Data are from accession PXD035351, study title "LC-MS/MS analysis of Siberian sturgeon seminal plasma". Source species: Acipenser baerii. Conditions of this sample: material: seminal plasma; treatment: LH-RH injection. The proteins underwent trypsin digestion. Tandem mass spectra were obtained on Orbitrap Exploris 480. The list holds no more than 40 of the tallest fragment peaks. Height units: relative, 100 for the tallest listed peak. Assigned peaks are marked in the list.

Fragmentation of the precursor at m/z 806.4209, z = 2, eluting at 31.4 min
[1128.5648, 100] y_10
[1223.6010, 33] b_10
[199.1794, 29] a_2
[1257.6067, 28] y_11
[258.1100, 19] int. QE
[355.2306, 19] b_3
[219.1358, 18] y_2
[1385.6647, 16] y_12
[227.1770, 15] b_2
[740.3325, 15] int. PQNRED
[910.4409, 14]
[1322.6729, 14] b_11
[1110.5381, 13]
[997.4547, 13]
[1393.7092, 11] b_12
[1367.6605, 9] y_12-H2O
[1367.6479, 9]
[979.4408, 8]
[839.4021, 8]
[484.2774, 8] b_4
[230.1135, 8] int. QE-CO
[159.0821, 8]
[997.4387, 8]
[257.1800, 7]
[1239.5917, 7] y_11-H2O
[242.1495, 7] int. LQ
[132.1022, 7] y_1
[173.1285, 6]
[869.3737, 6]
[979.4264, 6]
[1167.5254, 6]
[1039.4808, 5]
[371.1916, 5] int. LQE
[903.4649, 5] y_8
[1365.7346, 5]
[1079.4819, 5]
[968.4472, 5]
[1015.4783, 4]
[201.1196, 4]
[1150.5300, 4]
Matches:
#1 LLQEPQNREDVASI [very high]
Molecular formula: C68H114N20O25; Calculated monoisotopic mass: 1610.8264 Da; Share of listed intensity explained: 72%; Measured neutral mass: 1610.827 Da